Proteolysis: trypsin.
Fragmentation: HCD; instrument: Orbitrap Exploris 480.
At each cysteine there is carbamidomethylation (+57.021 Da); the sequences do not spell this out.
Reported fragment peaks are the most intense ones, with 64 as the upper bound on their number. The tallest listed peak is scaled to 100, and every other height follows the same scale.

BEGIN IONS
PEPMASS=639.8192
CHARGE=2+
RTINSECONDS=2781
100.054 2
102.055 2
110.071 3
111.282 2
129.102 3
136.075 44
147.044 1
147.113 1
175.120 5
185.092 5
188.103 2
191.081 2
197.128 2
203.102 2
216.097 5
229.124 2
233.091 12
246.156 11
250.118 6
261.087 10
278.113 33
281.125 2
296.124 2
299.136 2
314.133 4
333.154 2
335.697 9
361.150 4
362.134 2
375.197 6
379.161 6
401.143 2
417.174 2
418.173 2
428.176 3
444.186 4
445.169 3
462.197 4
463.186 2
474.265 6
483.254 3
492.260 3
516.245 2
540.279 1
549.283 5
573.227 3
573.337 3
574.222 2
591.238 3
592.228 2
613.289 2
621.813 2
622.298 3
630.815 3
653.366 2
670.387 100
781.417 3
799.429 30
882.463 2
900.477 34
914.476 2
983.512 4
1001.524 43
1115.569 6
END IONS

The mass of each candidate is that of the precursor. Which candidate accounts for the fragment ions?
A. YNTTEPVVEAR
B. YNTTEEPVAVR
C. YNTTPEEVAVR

A: YNTTEPVVEAR. Matches among the b and y ions: 13 for A, 9 for B and 8 for C.

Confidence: very strong, 99%
Annotated peaks:
m/z 175.12: y1
m/z 246.16: y2
m/z 375.20: y3
m/z 474.27: y4
m/z 573.34: y5
m/z 670.39: y6
m/z 335.70: y6(2+)
m/z 799.43: y7
m/z 900.48: y8
m/z 1001.52: y9
m/z 1115.57: y10
m/z 278.11: b2
m/z 379.16: b3
m/z 653.37: y6-17
m/z 781.42: y7-18
m/z 882.46: y8-18
m/z 983.51: y9-18
m/z 492.26: y9-18(2+)
m/z 549.28: y10-18(2+)
m/z 261.09: b2-17
m/z 361.15: b3-18
m/z 362.13: b3-17
m/z 462.20: b4-18
m/z 463.19: b4-17
m/z 591.24: b5-18
m/z 592.23: b5-17
m/z 250.12: a2
m/z 630.82: prec-18(2+)
m/z 185.09: TT-18 internal
m/z 188.10: NT-28 internal
m/z 197.13: PV internal
m/z 203.10: TT internal
m/z 216.10: NT internal
m/z 102.06: E immonium
m/z 136.08: Y immonium